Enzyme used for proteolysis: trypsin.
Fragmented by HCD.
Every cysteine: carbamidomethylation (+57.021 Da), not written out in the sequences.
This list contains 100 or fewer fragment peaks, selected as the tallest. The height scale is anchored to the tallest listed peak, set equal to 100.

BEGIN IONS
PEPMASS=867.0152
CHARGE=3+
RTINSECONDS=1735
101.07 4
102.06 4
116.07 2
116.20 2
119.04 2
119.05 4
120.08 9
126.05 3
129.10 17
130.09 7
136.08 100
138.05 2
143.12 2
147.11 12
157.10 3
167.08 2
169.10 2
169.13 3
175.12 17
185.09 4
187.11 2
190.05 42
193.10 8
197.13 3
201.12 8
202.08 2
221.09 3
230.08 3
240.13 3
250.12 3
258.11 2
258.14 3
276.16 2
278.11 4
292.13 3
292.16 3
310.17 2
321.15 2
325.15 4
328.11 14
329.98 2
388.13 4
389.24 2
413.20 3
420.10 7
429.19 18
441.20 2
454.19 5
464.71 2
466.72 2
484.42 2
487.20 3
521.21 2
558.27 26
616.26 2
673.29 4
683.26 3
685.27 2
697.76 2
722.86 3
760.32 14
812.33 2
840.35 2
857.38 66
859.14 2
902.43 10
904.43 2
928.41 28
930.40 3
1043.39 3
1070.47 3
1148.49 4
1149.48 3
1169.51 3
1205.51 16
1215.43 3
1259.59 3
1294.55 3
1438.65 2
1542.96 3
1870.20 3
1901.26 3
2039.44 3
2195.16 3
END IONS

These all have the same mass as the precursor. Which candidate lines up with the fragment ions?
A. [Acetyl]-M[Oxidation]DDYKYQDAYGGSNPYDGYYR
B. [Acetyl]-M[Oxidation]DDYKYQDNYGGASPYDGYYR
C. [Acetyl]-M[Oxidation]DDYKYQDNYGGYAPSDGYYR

The answer is [Acetyl]-M[Oxidation]DDYKYQDNYGGYAPSDGYYR, option C. b and y ions matched to peaks: 6 for A, 8 for B and 13 for C.

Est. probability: 99%
Peak annotations: 101.07 is immonium Q; 136.08 is immonium Y; 157.10 is internal PS-CO; 167.08 is internal PS-H2O; 169.10 is internal AP; 175.12 is y1; 185.09 is internal PS; 190.05 is b1; 193.10 is internal YG-CO; 202.08 is internal DN-CO; 221.09 is internal YG; 230.08 is internal DN; 250.12 is internal NY-CO; 278.11 is internal NY; 292.16 is internal YK; 321.15 is y2-NH3; 420.10 is b3; 429.19 is y7++; 464.71 is y8++; 558.27 is y4; 673.29 is y5; 683.26 is internal PSDGYY; 697.76 is b10++; 760.32 is y6; 840.35 is y7-NH3; 857.38 is y7; 928.41 is y8; 1148.49 is y10; 1205.51 is y11